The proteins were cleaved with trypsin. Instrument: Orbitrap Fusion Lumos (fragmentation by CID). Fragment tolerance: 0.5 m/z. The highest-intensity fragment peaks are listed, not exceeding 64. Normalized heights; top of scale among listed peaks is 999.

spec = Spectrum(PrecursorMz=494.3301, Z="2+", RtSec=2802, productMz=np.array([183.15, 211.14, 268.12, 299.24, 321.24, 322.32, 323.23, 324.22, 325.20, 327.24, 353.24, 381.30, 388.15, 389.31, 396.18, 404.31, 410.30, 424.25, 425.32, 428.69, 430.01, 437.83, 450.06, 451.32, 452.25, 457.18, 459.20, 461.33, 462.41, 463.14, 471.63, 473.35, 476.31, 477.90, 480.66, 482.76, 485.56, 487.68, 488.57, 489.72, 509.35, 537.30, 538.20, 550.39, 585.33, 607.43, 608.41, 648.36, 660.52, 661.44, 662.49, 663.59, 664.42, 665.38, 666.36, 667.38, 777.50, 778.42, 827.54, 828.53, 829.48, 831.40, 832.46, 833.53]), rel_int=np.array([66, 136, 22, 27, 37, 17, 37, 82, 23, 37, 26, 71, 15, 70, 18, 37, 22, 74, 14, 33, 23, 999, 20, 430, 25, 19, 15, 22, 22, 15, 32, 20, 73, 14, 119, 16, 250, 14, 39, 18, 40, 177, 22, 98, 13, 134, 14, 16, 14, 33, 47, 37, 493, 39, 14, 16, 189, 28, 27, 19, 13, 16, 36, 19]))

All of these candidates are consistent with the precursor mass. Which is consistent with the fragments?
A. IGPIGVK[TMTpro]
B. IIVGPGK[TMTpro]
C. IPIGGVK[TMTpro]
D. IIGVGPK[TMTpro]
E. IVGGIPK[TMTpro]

It is C, IPIGGVK[TMTpro]. Ion matches (b and y): 7 for A, 6 for B, 11 for C, 4 for D and 6 for E.

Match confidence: 0.98
Assigned peaks: y1+ +K[TMTpro] (451.32), y2+ +V (550.39), y3+ +G (607.43), y4+ +G (664.42), y5+ +I (777.50), y5++ (389.31), y6++ +P (437.83), b2+ +IP (211.14), b3+ +I (324.22), b4+ +G (381.30), b6+ +GV (537.30), a2+ (183.15), a4+ (353.24), a5+ (410.30), a6+ (509.35), precursor-H2O++ (485.56), y1+ isotope (452.25), b6+ isotope (538.20), y3+ isotope (608.41), y4+ isotope (665.38), y5+ isotope (778.42)